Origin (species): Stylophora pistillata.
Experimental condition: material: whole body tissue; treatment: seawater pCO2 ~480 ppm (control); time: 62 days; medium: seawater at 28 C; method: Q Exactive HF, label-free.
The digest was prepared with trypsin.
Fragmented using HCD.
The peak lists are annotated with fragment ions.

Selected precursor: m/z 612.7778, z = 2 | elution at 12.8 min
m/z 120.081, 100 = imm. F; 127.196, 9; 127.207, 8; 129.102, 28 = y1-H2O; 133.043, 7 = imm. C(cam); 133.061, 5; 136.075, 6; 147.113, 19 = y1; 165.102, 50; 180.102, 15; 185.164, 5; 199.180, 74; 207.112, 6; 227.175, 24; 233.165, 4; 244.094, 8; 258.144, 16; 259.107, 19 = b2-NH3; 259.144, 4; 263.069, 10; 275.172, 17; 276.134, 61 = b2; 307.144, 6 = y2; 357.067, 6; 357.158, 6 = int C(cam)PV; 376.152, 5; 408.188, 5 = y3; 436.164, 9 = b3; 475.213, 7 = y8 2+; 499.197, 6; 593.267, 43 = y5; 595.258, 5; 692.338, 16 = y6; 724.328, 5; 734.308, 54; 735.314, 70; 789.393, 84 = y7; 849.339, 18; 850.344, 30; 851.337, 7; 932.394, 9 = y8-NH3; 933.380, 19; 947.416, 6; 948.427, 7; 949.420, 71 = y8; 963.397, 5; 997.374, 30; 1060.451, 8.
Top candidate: FQC(cam)PVGQTC(cam)K (firm, 99%)
Mods: carbamidomethylation on C3 and carbamidomethylation on C9
Error: -1.4 ppm
Backbone bonds with an ion: 7 of 9
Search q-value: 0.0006
Measured neutral mass: 1223.541 Da
Residues whose order the peaks leave open: F1-Q2, G6-Q7